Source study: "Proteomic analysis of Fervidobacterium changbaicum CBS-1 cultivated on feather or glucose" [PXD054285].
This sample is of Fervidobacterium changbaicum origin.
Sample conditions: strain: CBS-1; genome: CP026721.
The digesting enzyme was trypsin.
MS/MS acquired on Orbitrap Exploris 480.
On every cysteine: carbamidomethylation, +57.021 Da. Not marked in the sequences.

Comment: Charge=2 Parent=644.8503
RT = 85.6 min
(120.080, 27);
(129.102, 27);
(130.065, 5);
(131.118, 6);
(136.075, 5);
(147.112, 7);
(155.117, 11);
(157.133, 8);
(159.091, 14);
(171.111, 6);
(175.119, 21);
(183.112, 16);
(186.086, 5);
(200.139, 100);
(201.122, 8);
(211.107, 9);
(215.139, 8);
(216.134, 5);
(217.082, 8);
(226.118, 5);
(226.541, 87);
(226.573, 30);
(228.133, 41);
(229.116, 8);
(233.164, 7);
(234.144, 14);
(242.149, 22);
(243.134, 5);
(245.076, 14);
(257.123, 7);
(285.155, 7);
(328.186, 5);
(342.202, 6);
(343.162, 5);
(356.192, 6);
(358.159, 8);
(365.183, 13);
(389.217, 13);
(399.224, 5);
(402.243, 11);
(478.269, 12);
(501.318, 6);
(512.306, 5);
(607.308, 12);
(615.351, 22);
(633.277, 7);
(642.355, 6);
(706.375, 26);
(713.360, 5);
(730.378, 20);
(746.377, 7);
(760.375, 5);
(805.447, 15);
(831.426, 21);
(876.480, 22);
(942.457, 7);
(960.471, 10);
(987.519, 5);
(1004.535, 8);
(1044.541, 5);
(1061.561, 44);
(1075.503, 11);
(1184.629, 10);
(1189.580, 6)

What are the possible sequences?
  NLGQAVVELMSK (high)

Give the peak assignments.
200.139  a2
1061.561  y10
228.133  b2
129.102  y1-H2O
706.375  y6
876.480  y8
805.447  y7
234.144  y2
365.183  y3
478.269  y4
607.308  y5
211.107  b2-NH3
1004.535  y9
257.123  GQA internal
285.155  b3
147.112  y1
342.202  VEL internal
356.192  GQAV internal
1044.541  y10-NH3
399.224  AVVE internal
216.134  y2-H2O
987.519  y9-NH3
328.186  VVE internal

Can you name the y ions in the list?
y1, y2, y3, y4, y5, y6, y7, y8, y9 and y10.

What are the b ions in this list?
b2 and b3.